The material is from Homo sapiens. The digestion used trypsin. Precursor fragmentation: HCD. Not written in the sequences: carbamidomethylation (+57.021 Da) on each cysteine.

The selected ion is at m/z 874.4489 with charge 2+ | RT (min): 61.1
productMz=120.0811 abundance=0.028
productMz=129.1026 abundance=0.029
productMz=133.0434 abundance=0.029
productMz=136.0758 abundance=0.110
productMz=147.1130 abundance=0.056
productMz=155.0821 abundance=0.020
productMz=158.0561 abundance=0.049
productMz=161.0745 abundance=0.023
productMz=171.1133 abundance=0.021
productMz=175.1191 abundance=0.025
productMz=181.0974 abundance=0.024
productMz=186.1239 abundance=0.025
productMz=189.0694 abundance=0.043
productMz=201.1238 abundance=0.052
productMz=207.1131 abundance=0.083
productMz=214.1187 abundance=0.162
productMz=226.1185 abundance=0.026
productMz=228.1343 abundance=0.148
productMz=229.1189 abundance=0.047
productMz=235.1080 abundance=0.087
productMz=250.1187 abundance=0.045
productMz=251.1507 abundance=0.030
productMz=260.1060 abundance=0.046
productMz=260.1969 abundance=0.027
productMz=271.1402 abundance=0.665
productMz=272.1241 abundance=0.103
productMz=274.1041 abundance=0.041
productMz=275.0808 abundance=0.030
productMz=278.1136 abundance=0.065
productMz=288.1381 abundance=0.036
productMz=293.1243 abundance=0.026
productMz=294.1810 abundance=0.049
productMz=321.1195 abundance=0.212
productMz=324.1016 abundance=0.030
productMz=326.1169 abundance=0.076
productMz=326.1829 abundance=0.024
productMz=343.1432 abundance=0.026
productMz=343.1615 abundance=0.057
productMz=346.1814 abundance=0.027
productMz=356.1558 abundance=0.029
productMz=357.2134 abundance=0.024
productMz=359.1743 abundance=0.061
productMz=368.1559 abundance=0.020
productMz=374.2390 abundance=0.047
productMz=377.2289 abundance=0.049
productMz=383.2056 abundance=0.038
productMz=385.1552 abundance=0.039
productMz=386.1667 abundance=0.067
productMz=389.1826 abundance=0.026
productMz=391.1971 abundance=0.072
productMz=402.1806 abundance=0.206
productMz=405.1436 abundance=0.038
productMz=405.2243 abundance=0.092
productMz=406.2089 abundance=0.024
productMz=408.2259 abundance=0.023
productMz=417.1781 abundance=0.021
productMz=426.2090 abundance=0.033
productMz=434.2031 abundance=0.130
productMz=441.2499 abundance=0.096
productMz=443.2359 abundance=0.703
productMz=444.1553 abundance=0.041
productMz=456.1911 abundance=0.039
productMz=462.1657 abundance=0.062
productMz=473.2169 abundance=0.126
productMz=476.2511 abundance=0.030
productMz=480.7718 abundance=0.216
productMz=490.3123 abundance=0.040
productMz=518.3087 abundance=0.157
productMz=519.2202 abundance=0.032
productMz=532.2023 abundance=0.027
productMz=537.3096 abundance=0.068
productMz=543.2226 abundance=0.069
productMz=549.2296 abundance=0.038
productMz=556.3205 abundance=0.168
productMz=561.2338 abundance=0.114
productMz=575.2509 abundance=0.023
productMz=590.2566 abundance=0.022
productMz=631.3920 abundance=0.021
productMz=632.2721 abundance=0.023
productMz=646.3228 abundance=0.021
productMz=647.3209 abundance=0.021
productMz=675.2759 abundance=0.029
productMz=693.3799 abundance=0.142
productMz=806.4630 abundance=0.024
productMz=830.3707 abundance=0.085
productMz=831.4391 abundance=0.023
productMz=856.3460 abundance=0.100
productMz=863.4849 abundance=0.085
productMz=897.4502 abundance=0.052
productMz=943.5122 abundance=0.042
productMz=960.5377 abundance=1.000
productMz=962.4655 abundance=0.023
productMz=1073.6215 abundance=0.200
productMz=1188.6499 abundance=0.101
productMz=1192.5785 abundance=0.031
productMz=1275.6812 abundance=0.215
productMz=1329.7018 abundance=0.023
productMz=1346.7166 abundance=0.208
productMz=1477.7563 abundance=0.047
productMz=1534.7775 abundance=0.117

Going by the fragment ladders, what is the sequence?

Taking the precursor at m/z 874.4489 with its charge of 2+, we get a neutral mass of 1746.883 Da.

Reading the y ions from the C-terminus, with water plus a proton (19.018) as the start:
y1 175.1191: +156.1013 = R
y ion 346.1814: +171.0623 = a gap consistent with G + N
y ion 443.2359: +97.0545 = P
y ion 556.3205: +113.0846 = L/I
y ion 693.3799: +137.0594 = H
y ion 806.4630: +113.0831 = L/I
y ion 863.4849: +57.0219 = G
y ion 960.5377: +97.0528 = P
y ion 1073.6215: +113.0838 = L/I
y ion 1188.6499: +115.0284 = D
y ion 1275.6812: +87.0313 = S
y ion 1346.7166: +71.0354 = A
y ion 1477.7563: +131.0397 = M
y ion 1534.7775: +57.0212 = G
From the last y ion up to MH+: 213.11 = a gap consistent with G + R, or N + V

b ladder from the N-terminus, baseline proton = 1.007:
b2 214.1187: +213.1114 = a gap consistent with G + R, or N + V
b3 271.1402: +57.0215 = G
b4 402.1806: +131.0404 = M
b5 473.2169: +71.0363 = A
b7 675.2759: +202.0590 = a gap consistent with A + M, or D + S
b ion 1192.5785: +517.3026 = a gap, left open

Reading, N- to C-terminus: [213.1114 Da]GMASDLPGLHLP[171.0623 Da]R (unresolved stretches are given as masses). L is written for L/I.

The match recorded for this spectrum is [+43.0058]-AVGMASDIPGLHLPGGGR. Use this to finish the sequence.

- [+43.0058]-AV: calculated 213.111, observed 213.1114
- GGG: calculated 171.064, observed 171.0623
Its calculated mass is 1746.884 Da, and the precursor gives 1746.883.

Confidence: 0.99
Peak annotations: 155.0821 = PG internal, 161.0745 = GM-CO internal, 171.1133 = GL internal, 175.1191 = y1, 186.1239 = a2, 189.0694 = GM internal, 201.1238 = DI-CO internal, 214.1187 = b2, 229.1189 = DI internal, 251.1507 = LH internal, 260.1060 = GMA internal, 271.1402 = b3, 274.1041 = ASD internal, 288.1381 = VGM internal, 346.1814 = y4, 359.1743 = VGMA internal, 402.1806 = b4, 405.1436 = MASD internal, 405.2243 = PGLH internal, 426.2090 = y5-NH3, 443.2359 = y5, 473.2169 = b5, 480.7718 = y10^2, 518.3087 = PGLHL internal, 537.3096 = y11^2, 556.3205 = y6, 675.2759 = b7, 693.3799 = y7, 806.4630 = y8, 863.4849 = y9, 943.5122 = y10-NH3, 960.5377 = y10, 1073.6215 = y11, 1188.6499 = y12, 1192.5785 = b12, 1275.6812 = y13, 1329.7018 = y14-NH3, 1346.7166 = y14, 1477.7563 = y15, 1534.7775 = y16